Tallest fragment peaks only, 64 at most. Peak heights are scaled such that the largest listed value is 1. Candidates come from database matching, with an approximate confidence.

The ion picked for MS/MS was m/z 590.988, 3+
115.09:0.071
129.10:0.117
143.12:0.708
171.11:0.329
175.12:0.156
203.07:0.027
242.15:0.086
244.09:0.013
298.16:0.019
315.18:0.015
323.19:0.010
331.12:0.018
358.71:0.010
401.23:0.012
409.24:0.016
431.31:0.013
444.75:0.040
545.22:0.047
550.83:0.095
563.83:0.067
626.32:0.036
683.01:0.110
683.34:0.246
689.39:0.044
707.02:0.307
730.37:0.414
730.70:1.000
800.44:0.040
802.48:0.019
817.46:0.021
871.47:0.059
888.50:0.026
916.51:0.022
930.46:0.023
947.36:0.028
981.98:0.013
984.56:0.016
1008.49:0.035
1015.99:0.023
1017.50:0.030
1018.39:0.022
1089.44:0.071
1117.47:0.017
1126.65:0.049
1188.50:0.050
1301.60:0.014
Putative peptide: SDQWKPLNLEEKKR (high)
Monoisotopic mass: 1769.9424 Da | Share of listed intensity explained: 9% | Bonds covered: 8 of 13 | Protein's organism: Homo sapiens | Measured neutral mass: 1769.942 Da
Fragment assignments:
| m/z | ion |
|---|---|
| 175.12 | y1 |
| 431.31 | y3 |
| 689.39 | y5 |
| 802.48 | y6 |
| 916.51 | y7 |
| 1126.65 | y9 |
| 563.83 | y9^2+ |
| 203.07 | b2 |
| 331.12 | b3 |

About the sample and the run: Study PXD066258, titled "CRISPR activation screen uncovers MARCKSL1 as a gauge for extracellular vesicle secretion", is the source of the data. Source species: Homo sapiens. TurboID streptavidin pull-down gel bands; reduction, alkylation, in-gel trypsin digestion. Digested with trypsin. Note that fragmentation was by HCD.